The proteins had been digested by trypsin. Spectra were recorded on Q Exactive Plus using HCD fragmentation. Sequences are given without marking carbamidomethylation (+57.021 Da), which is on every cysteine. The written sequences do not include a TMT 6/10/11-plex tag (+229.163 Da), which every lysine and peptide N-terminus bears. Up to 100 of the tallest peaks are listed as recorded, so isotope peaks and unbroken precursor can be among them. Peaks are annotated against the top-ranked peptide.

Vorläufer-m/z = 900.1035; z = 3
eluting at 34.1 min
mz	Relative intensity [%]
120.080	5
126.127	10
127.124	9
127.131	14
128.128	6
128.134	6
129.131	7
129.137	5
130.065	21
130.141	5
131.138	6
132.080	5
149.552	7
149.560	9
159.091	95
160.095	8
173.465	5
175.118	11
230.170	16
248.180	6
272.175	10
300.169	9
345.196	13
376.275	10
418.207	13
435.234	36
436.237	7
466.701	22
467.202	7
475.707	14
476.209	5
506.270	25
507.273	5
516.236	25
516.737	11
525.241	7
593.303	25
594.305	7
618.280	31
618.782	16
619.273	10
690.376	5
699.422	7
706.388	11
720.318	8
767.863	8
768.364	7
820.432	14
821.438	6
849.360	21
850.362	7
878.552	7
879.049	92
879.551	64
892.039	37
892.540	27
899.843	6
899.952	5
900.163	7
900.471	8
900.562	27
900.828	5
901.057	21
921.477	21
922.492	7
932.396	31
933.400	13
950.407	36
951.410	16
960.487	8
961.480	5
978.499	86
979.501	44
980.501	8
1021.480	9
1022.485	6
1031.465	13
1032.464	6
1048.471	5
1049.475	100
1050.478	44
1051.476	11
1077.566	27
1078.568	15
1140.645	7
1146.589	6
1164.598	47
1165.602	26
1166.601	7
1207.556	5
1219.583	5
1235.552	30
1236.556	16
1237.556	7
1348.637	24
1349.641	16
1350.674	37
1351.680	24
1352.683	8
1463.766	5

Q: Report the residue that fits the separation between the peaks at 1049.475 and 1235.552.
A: Observed 186.077, residue mass 186.079, matched to tryptophan (W).

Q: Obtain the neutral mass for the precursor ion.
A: With 1.00728 as the proton mass, (m/z − 1.00728) × 3 = 2697.289 Da.

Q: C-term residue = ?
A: Arginine (R).

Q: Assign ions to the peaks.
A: 175.118 y1 +R | 435.234 y3 +PY | 506.270 y4 +A | 593.303 y5 +S | 706.388 y6 +I | 820.432 y7 +N | 921.477 y8 +T | 978.499 y9 +G | 1077.566 y10 +V | 1164.598 y11 +S | 1350.674 y12 +W | 1463.766 y13 +L | 345.196 b1 +N(+0.98) | 619.273 b3 +NC | 720.318 b4 +T | 849.360 b5 +E | 950.407 b6 +T | 1049.475 b7 +V | 1235.552 b8 +W | 1348.637 b9 +L | 418.207 y3-NH3 | 960.487 y9-H2O | 1146.589 y11-H2O | 932.396 b6-H2O | 1031.465 b7-H2O | 1021.480 a7 | 1207.556 a8 | 272.175 internal-WL-CO | 300.169 internal-WL | 159.091 Imm-W | 230.170 cleaved tag | 126.127 reporter | 127.124 reporter | 127.131 reporter | 128.128 reporter | 128.134 reporter | 129.131 reporter | 129.137 reporter | 130.141 reporter | 131.138 reporter | 160.095 Imm-W iso1 | 436.237 y3 iso1 | 507.273 y4 iso1 | 594.305 y5 iso1 | 821.438 y7 iso1 | 850.362 b5 iso1 | 933.400 b6-H2O iso1 | 951.410 b6 iso1 | 979.501 y9 iso1 | 980.501 y9 iso2 | 1022.485 a7 iso1 | 1032.464 b7-H2O iso1 | 1050.478 b7 iso1 | 1051.476 b7 iso2 | 1078.568 y10 iso1 | 1165.602 y11 iso1 | 1166.601 y11 iso2 | 1236.556 b8 iso1 | 1237.556 b8 iso2 | 1349.641 b9 iso1 | 1351.680 y12 iso1 | 1352.683 y12 iso2

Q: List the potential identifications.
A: N(+0.98)NCTETVWLWSVGTNISAPYR, probability 0.95